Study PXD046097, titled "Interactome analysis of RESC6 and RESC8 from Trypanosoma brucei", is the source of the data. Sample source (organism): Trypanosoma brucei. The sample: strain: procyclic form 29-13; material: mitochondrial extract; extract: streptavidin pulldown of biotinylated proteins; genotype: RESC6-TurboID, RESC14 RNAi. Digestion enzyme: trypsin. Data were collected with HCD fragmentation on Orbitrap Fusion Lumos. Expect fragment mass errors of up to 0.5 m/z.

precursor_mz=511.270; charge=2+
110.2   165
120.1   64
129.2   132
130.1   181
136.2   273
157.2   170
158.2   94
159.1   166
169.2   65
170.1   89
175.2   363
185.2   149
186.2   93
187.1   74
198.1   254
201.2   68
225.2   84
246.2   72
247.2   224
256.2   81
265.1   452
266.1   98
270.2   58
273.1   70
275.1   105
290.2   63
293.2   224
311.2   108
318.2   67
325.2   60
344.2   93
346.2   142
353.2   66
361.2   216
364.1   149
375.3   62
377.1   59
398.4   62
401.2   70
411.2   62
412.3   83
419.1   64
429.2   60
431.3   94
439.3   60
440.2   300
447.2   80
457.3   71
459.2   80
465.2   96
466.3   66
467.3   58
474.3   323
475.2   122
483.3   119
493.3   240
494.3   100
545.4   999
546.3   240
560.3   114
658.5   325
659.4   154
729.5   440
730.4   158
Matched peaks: y1 +R = 175.2; y2 +D = 290.2; y3 +A = 361.2; y4 +L = 474.3; y5 +A = 545.4; y6 +I = 658.5; y7 +A = 729.5; b2 +EY = 293.2; b3 +A = 364.1; y1-18 = 157.2; y3-17 = 344.2; y4-17 = 457.3; b2-18 = 275.1; b3-18 = 346.2; b4-18 = 459.2; a2 = 265.1; imm(Y) = 136.2; y4 13C = 475.2; y5 13C = 546.3; y6 13C = 659.4; y7 13C = 730.4
Shortlist:
1. EYAIALADR: 99%
Elemental formula: C45H72N12O15
Backbone bonds with an ion: 7 of 8
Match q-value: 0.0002
Protein match: Metalloprotease, putative (Tb11.01.6360, Q381W2)
Organism: Trypanosoma brucei
Observed mass: 1020.525 Da